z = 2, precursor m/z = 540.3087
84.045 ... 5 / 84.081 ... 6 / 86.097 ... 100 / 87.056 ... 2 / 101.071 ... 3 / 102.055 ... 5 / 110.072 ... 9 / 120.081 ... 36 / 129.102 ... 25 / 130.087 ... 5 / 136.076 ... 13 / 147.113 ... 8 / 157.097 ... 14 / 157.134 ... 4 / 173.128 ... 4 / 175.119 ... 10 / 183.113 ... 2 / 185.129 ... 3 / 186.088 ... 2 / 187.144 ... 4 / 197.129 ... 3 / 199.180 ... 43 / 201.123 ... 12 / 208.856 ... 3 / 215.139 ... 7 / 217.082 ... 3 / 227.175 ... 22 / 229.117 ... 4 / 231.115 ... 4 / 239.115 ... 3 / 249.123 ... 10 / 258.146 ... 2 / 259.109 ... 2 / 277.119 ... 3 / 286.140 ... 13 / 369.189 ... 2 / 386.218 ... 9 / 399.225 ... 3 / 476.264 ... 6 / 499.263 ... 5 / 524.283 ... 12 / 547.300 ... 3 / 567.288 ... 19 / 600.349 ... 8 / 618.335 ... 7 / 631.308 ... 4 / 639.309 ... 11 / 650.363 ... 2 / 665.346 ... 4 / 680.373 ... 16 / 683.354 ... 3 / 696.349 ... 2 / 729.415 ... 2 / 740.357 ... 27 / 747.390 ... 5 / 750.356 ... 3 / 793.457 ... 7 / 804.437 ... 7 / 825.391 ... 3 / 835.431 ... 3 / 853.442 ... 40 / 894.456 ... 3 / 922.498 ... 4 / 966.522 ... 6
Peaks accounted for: 175.12 [y1] | 524.28 [y4] | 639.31 [y5] | 740.36 [y6] | 853.44 [y7] | 966.52 [y8] | 227.18 [b2] | 835.43 [y7-H2O] | 199.18 [a2] | 187.14 [internal LT-CO] | 197.13 [internal LT-H2O] | 215.14 [internal LT] | 217.08 [internal TD] | 231.12 [internal TF-H2O] | 249.12 [internal TF] | 86.10 [imm(L/I)] | 120.08 [imm(F)]
Assignment: LLLTDTTFR - confident
Monoisotopic mass: 1078.6023 Da
Bond coverage: 6 of 8
Neutral mass: 1078.603 Da

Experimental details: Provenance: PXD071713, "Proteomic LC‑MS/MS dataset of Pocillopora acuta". In terms of species, the sample is from Pocillopora acuta. The protein sample was treated with trypsin for digestion. Fragmentation by HCD; spectra measured on Q Exactive HF.